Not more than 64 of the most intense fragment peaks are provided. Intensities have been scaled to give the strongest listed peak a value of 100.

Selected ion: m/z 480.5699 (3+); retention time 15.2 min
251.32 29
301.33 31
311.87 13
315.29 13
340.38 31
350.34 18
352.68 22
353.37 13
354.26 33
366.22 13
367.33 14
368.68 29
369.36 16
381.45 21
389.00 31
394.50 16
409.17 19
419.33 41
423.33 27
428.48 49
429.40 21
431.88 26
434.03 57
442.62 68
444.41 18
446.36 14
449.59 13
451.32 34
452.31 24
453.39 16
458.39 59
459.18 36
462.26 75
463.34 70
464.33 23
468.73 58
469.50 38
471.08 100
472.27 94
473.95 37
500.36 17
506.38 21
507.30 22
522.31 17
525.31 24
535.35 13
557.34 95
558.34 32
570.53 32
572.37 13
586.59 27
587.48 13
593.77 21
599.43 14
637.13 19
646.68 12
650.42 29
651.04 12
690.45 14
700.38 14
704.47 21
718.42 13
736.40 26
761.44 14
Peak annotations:
471.08 → b12++
557.34 → y6
442.62 → b11++
458.39 → y10++
558.34 → y6 isotope
570.53 → b14++
301.33 → y3
340.38 → b9++
368.68 → b10++
736.40 → b10
525.31 → b7
506.38 → b13++
381.45 → y8++
704.47 → y7
500.36 → y5
761.44 → y8
311.87 → b8++
535.35 → y12++
Likeliest peptide: QGAGGPGPGGFGAQGPK (confidence 0.99)
Molecular formula: C62H94N20O20
Precursor mass error: -5.2 ppm
Cleavages seen: 9 of 16
Protein: Heat shock 70 kDa protein 1A (HSPA1A, P0DMV8)
Position in protein: 612-628
Observed mass: 1438.688 Da
Peptide ends: one end was not made by the enzyme

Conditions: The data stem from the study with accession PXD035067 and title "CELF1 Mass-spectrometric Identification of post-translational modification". The material is from Homo sapiens. Conditions of this sample: strain: MCF-10A; material: cells, GFP-CELF1 immunoprecipitate gel band; genotype: overexpression of GFP-tagged wild-type CELF1; extract: trypsin digest. Cleaved with trypsin. Acquisition: CID on Orbitrap Fusion Lumos. Expect fragment mass errors of up to 0.5 m/z.